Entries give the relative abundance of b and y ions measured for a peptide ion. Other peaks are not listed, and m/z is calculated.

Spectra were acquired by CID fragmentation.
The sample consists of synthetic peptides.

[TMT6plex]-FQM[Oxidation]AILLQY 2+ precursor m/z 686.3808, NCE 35
310.140	37	y(2)
423.224	21	y(3)
505.297	5	b(2)
536.308	26	y(4)
649.392	5	y(5)
652.333	3	b(3)
723.370	11	b(4)
836.454	97	b(5)
949.538	100	b(6)
1062.622	84	b(7)

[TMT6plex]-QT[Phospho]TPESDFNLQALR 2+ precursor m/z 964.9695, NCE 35
358.229	12	b(1)
359.240	2	y(3)
487.299	5	y(4)
488.764	2	y(8)^2
539.243	8	b(2)
600.383	2	y(5)
640.290	8	b(3)
645.328	13	y(11)^2
714.426	4	y(6)
737.343	2	b(4)
786.359	2	y(13)^2
861.494	66	y(7)
866.386	9	b(5)
953.418	1	b(6)
976.521	4	y(8)
1063.553	15	y(9)
1068.445	20	b(7)
1192.596	2	y(10)
1215.513	2	b(8)
1289.648	100	y(11)
1329.556	2	b(9)
1390.696	90	y(12)
1442.640	2	b(10)
1570.699	3	b(11)
1571.710	3	y(13)
1754.820	3	b(13)

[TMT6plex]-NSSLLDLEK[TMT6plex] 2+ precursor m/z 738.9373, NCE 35
344.213	13	b(1)
376.276	54	y(1)
431.245	9	b(2)
505.318	18	y(2)
518.277	16	b(3)
523.818	2	y(7)^2
618.402	100	y(3)
631.361	24	b(4)
733.429	4	y(4)
744.445	6	b(5)
846.513	20	y(5)
859.472	100	b(6)
959.597	13	y(6)
972.556	14	b(7)
1046.630	12	y(7)
1101.599	27	b(8)
1133.661	16	y(8)

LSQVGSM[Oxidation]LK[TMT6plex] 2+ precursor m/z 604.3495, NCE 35
329.182	13	b(3)
376.276	47	y(1)
390.728	2	y(5)^2
428.250	17	b(4)
440.262	10	y(6)^2
485.272	6	b(5)
489.360	35	y(2)
504.291	23	y(7)^2
547.807	10	y(8)^2
572.304	100	b(6)
636.395	18	y(3)
719.339	9	b(7)
723.427	23	y(4)
780.449	88	y(5)
832.423	17	b(8)
879.517	32	y(6)
1007.576	1	y(7)

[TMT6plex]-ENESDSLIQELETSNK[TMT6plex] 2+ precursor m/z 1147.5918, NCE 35
359.213	5	b(1)
376.276	12	y(1)
473.256	11	b(2)
490.319	8	y(2)
577.351	15	y(3)
602.298	17	b(3)
678.398	33	y(4)
689.330	8	b(4)
702.401	2	y(10)^2
745.917	1	y(11)^2
803.430	4	y(12)^2
804.357	100	b(5)
807.441	21	y(5)
891.389	18	b(6)
911.468	1	y(14)^2
920.525	27	y(6)
968.489	2	y(15)^2
1004.473	32	b(7)
1049.568	21	y(7)
1117.557	48	b(8)
1177.626	27	y(8)
1245.616	14	b(9)
1290.710	20	y(9)
1374.659	20	b(10)
1403.794	7	y(10)
1487.743	11	b(11)
1490.826	48	y(11)
1605.853	3	y(12)
1616.785	15	b(12)
1692.885	8	y(13)
1717.833	4	b(13)
1804.865	2	b(14)
1821.928	3	y(14)
1918.908	4	b(15)
1935.971	5	y(15)

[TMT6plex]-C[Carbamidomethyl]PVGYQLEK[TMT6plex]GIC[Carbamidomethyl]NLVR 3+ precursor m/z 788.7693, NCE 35
390.201	24	b(1)
487.254	15	b(2)
501.314	3	y(4)
586.322	15	b(3)
594.858	26	y(8)^2
643.344	18	b(4)
659.379	12	y(9)^2
661.345	9	y(5)
715.921	12	y(10)^2
767.429	65	b(9)^2
774.429	15	y(6)
795.939	9	b(10)^2
806.407	6	b(5)
831.451	15	y(7)
852.481	12	b(11)^2
861.482	3	y(12)^2
889.993	18	y(13)^2
932.497	9	b(12)^2
934.465	9	b(6)
939.527	9	y(14)^2
988.053	100	y(15)^2
989.518	35	b(13)^2
1046.060	12	b(14)^2
1047.549	6	b(7)
1095.594	35	b(15)^2
1176.592	6	b(8)
1188.708	6	y(8)

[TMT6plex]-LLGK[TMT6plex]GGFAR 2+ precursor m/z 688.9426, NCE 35
246.156	1	y(2)
343.254	69	b(1)
393.224	4	y(3)
432.766	10	y(6)^2
435.812	11	b(4)^2
450.246	11	y(4)
456.338	41	b(2)
461.277	15	y(7)^2
464.323	9	b(5)^2
492.834	9	b(6)^2
507.267	29	y(5)
513.360	14	b(3)
517.819	34	y(8)^2
566.368	38	b(7)^2
601.887	75	b(8)^2
864.525	12	y(6)
870.618	23	b(4)
921.547	74	y(7)
927.639	13	b(5)
984.661	3	b(6)
1034.631	100	y(8)
1131.729	22	b(7)
1202.766	89	b(8)